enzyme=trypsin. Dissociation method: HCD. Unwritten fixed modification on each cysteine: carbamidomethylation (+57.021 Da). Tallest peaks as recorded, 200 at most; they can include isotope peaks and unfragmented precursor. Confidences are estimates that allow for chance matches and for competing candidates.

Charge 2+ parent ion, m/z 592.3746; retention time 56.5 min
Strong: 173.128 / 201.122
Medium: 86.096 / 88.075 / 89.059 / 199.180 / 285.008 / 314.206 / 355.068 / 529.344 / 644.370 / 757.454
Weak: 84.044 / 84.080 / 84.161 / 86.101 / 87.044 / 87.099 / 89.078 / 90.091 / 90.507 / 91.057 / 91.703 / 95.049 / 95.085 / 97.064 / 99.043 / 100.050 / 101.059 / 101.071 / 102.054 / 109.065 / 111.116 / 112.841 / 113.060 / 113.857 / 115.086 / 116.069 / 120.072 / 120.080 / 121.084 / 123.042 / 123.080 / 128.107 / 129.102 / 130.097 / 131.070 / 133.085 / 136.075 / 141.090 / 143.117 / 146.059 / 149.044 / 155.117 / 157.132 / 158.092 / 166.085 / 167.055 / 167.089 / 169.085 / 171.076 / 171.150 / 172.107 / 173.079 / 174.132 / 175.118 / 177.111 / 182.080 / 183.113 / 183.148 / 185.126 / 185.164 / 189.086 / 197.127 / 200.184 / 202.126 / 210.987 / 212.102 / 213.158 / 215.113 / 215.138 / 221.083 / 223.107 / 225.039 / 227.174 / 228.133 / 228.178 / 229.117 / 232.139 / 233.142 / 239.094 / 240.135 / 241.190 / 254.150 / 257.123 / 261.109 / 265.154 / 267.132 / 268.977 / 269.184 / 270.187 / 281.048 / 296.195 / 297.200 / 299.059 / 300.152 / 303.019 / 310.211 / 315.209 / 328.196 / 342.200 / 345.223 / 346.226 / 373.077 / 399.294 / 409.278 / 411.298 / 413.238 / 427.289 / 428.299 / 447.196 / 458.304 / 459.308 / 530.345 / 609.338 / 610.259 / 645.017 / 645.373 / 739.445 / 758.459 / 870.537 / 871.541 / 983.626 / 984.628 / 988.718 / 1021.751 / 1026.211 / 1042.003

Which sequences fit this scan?
1. TVLLLDALLGR (confidence 0.99)

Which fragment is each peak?
  86.096 Imm-L/I
  87.099 Imm-L/I isotope
  157.132 int. AL-CO
  158.092 y1-NH3
  173.128 a2
  174.132 a2 isotope
  175.118 y1
  183.113 b2-H2O
  185.126 int. AL
  185.164 int. VL-CO
  199.180 int. LL-CO
  200.184 int. LL-CO isotope
  201.122 b2
  202.126 b2 isotope
  213.158 int. VL
  215.113 y2-NH3
  227.174 int. LL
  228.178 int. LL isotope
  229.117 int. LD
  232.139 y2
  233.142 y2 isotope
  296.195 b3-H2O
  297.200 b3-H2O isotope
  300.152 int. LDA
  314.206 b3
  315.209 b3 isotope
  328.196 y3-NH3
  342.200 int. LLD
  345.223 y3
  346.226 y3 isotope
  399.294 a4
  409.278 b4-H2O
  413.238 int. LLDA
  427.289 b4
  458.304 y4
  459.308 y4 isotope
  529.344 y5
  530.345 y5 isotope
  644.370 y6
  645.373 y6 isotope
  739.445 y7-H2O
  757.454 y7
  758.459 y7 isotope
  870.537 y8
  871.541 y8 isotope
  983.626 y9
  984.628 y9 isotope

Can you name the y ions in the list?
y1, y2, y3, y4, y5, y6, y7, y8 and y9.